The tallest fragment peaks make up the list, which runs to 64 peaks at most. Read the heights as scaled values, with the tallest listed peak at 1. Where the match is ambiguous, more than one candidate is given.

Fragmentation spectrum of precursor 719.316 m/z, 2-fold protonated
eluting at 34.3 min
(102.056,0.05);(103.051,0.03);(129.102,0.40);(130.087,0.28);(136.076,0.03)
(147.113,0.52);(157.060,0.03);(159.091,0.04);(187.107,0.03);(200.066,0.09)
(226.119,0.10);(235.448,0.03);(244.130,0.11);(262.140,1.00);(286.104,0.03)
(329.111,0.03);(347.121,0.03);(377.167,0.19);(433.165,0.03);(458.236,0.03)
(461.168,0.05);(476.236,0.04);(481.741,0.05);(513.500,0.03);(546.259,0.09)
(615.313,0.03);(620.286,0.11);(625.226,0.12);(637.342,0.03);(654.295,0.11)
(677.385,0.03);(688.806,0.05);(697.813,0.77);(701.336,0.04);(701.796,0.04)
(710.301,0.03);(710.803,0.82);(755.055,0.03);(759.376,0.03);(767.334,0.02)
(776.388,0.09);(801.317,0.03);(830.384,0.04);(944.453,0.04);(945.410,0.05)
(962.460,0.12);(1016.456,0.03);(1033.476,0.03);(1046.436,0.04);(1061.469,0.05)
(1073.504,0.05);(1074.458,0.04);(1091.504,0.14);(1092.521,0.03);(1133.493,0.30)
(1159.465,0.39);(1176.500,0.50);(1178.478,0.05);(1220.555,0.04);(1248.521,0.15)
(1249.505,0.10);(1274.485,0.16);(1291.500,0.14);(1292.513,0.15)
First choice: [Carbamyl]-SSEEWRGSVDDK
Est. probability: 99%
Alternatives: none
Modifications: carbamylation on the N-terminus | Calculated mass: 1436.6168 Da
Assignments: 147.11 is y1 | 262.14 is y2 | 377.17 is y3 | 476.24 is y4 | 620.29 is y6 | 776.39 is y7 | 962.46 is y8 | 481.74 is y8^2+ | 1091.50 is y9 | 546.26 is y9^2+ | 1220.56 is y10 | 654.30 is y11^2+ | 347.12 is b3 | 1061.47 is b9 | 1176.50 is b10 | 1291.50 is b11 | 129.10 is y1-H2O | 130.09 is y1-NH3 | 244.13 is y2-H2O | 759.38 is y7-NH3 | 944.45 is y8-H2O | 1073.50 is y9-H2O | 200.07 is b2-H2O | 329.11 is b3-H2O | 801.32 is b6-NH3 | 1159.47 is b10-NH3 | 1274.49 is b11-NH3 | 103.05 is a1 | 1033.48 is a9 | 710.30 is precursor-H2O^2+ | 710.80 is precursor-NH3^2+ | 187.11 is internal SV | 102.06 is imm E | 159.09 is imm W | 1292.51 is b11 isotope

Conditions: The sample analysed here came from Homo sapiens. Digested with trypsin. MS2 fragmentation method: HCD.